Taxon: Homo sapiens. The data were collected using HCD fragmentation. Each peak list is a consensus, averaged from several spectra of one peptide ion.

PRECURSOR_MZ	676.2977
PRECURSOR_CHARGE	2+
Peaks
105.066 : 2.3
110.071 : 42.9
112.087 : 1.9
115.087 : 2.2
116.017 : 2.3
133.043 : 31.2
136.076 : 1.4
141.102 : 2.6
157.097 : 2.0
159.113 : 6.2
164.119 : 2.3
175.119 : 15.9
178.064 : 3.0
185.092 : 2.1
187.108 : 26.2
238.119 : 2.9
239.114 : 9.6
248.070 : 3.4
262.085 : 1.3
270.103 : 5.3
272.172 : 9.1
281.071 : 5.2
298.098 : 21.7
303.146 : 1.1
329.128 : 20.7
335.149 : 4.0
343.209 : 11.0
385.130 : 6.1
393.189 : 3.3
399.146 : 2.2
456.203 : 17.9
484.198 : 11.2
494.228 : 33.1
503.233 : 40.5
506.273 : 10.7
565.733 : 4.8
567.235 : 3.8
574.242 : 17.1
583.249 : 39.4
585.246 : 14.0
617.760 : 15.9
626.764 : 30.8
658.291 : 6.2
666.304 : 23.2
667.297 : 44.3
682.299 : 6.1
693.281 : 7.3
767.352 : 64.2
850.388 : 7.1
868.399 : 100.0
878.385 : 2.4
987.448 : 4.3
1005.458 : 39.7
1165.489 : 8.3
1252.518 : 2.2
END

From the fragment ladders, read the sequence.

From precursor m/z 676.2977 and charge 2+, the neutral mass comes to 1350.581 Da.

y series | from C-terminus | start H2O + H+ (19.018):
y 343.209: +324.191 = an open gap
y 506.273: +163.064 = Y
y 666.304: +160.031 = a gap consistent with C + G
y 767.352: +101.048 = T
y 868.399: +101.047 = T
y 1005.458: +137.059 = H
y 1252.518: +247.060 = an open gap
End of the y ladder to MH+: 99.07 = V

From the N-terminus, the b series, with one proton (1.007) as its origin:
b2 187.108: +186.101 = a gap consistent with S + V
b 484.198: +297.090 = an open gap
b 585.246: +101.048 = T
b 1165.489: +580.243 = an open gap
Gap between the last b ion and the whole peptide (MH+, less water): 168.09 = a gap consistent with A + P

Joining the ladders at b 187.108 and y 1252.518: 87.03 = S
Joining the ladders at b 187.108 and y 1005.458: 160.03 = a gap consistent with C + G
Joining the ladders at b 1165.489 and y 343.209: 156.10 = R

Sequence with mass gaps: VS{160.03}HTT{160.031}YR{168.09}.

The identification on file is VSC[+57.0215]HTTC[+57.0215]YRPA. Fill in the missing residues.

160.03 = C[+57.0215] (calculated 160.031)
160.031 = C[+57.0215] (calculated 160.031)
168.09 = PA (calculated 168.090)
Total: 1350.581 Da calculated, 1350.581 Da from the precursor.

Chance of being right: 99%
Peak labels: 343.209 y3; 506.273 y4; 666.304 y5; 767.352 y6; 868.399 y7; 1005.458 y8; 503.233 y8++; 1252.518 y10; 626.764 y10++; 187.108 b2; 484.198 b4; 585.246 b5; 1165.489 b9; 583.249 b9++; 850.388 y7-H2O; 987.448 y8-H2O; 494.228 y8-H2O++; 617.760 y10-H2O++; 329.128 b3-H2O; 567.235 b5-H2O; 574.242 b9-H2O++; 159.113 a2; 456.203 a4; 667.297 precursor-H2O++; 239.114 int(HT); 248.070 int(SC[+57.0215]); 262.085 int(TC[+57.0215]); 270.103 int(C[+57.0215]H-CO); 298.098 int(C[+57.0215]H); 385.130 int(SC[+57.0215]H); 399.146 int(C[+57.0215]HT); 110.071 imm(H); 112.087 imm(R-NH3); 133.043 imm(C(cam)); 136.076 imm(Y)